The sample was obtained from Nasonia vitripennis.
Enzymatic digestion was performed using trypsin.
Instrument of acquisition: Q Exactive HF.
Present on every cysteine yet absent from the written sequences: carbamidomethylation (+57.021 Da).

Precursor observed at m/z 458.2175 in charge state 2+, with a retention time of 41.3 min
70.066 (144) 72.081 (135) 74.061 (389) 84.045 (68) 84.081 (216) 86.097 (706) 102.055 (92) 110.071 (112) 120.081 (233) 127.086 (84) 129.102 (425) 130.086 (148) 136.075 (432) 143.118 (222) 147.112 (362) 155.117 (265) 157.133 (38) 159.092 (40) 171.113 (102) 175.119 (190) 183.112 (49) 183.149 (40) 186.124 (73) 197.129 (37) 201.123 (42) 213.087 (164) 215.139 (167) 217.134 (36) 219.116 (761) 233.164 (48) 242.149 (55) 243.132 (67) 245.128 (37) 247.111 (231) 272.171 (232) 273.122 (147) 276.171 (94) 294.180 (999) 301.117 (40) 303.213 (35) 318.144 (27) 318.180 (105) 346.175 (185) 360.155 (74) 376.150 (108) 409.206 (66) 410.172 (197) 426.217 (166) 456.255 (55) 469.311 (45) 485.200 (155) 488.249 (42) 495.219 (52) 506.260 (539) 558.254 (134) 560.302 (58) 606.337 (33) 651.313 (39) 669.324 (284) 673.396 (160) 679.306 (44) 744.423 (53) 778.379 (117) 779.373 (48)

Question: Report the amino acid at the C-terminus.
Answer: Lysine [K].

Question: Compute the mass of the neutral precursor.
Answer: 914.420 Da, which is the difference m/z − 1.00728 multiplied by 2.

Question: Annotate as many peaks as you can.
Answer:
y1 147.11
y2 294.18
y3 409.21
y4 506.26
y5 669.32
b2 247.11
b3 410.17
y1-H2O 129.10
y1-NH3 130.09
y2-H2O 276.17
y4-H2O 488.25
y5-H2O 651.31
b2-CH4SO 183.11
b3-CH4SO 346.18
b5-CH4SO 558.25
a2 219.12
precursor-CH4SO 2+ 426.22
int(PD) 213.09
int(PDF) 360.16
int(YPD) 376.15
immonium P 70.07
immonium V 72.08
immonium K-NH3 84.08
immonium F 120.08
immonium Y 136.08

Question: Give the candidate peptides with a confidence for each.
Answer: M(ox)VYPDFK
Conf.: very high, 99%

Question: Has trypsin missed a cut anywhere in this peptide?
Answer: Missed cleavages: none.